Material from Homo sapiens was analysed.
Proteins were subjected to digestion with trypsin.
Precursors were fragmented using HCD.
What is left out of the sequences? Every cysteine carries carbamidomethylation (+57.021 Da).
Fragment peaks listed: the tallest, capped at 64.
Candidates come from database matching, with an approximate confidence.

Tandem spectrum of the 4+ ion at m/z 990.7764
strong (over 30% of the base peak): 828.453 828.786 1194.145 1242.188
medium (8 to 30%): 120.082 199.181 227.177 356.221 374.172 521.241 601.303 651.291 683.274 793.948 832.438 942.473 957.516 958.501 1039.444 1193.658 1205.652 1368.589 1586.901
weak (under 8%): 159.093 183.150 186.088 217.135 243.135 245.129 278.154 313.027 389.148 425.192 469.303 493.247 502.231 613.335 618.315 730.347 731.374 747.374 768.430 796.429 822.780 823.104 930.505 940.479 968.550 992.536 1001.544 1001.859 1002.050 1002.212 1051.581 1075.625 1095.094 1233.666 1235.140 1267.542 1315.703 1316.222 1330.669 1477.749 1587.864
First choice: ANYGLVEPIPFEFPPTSVQWTPETLAAFDLTKRPK [90%]
Modifications: none | Chemical formula: C187H279N43O52 | Precursor error: +6.5 ppm | Source protein: BRO1 domain-containing protein BROX (BROX, Q5VW32) | Position in protein: 346-380 | Order not shown by the fragments: A1-N2, Y3-V6, P8-I9, P10-E12, P15-V18, Q19-T21, P22-A26, A27-K35
Ion assignments: 1075.625 y9 | 1586.901 y14 | 793.948 y14++ | 1001.544 y17++ | 1193.658 y21++ | 1242.188 y22++ | 828.453 y22+++ | 1315.703 y23++ | 1001.859 y26+++ | 186.088 b2 | 618.315 b6 | 747.374 b7 | 957.516 b9 | 1330.669 b12 | 1477.749 b13 | 992.536 y17-H2O++ | 1233.666 y22-NH3++ | 389.148 b4-NH3 | 502.231 b5-NH3 | 601.303 b6-NH3 | 730.347 b7-NH3 | 940.479 b9-NH3 | 374.172 PFE internal | 521.241 PFEF internal | 731.374 PIPFEF internal | 120.082 imm(F) | 159.093 imm(W) | 828.786 y22+++ iso1 | 1002.050 y17++ iso1